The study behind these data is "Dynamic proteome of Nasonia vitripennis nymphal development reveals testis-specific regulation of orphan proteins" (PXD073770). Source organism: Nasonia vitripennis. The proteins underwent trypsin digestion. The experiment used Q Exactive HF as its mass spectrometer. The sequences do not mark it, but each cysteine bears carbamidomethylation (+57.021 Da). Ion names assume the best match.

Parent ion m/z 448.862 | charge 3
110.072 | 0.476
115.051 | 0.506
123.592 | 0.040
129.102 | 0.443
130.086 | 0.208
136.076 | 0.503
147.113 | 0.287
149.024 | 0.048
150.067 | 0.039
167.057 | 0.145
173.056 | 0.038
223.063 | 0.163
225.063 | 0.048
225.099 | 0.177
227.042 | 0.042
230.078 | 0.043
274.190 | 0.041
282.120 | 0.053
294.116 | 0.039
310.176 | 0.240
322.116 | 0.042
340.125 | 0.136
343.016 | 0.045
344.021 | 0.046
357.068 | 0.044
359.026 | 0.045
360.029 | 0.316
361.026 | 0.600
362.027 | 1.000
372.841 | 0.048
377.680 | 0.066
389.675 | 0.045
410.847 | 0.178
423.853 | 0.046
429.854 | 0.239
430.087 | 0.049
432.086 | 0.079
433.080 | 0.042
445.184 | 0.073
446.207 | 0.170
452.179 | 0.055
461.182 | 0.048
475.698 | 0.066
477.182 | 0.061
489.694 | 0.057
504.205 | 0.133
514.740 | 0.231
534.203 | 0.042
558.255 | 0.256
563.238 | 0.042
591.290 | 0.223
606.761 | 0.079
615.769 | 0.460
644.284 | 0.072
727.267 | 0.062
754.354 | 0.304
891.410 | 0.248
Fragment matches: {"147.113": "y1", "310.176": "y2", "591.290": "y5", "754.354": "y6", "377.680": "y6++", "891.410": "y7", "446.207": "y7++", "514.740": "y8++", "558.255": "y9++", "615.769": "y10++", "410.847": "y10+++", "644.284": "y11++", "429.854": "y11+++", "115.051": "b2", "230.078": "b3", "129.102": "y1-H2O", "130.086": "y1-NH3", "606.761": "y10-H2O++", "173.056": "internal-GD", "225.099": "internal-SH", "282.120": "internal-GSH", "322.116": "internal-DSH-H2O", "340.125": "internal-DSH", "445.184": "internal-HYGS", "477.182": "internal-DSHH", "110.072": "imm H", "136.076": "imm Y"}
Match: GGDSHHYGSHYK
Confidence: very high
Mods: none
Elemental formula: C58H77N19O19
Calculated mass: 1343.5643 Da
Bonds covered: 9 of 11
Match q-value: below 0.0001
Species: Nasonia vitripennis
Measured neutral mass: 1343.564 Da
Residues whose order the peaks leave open: G8-H10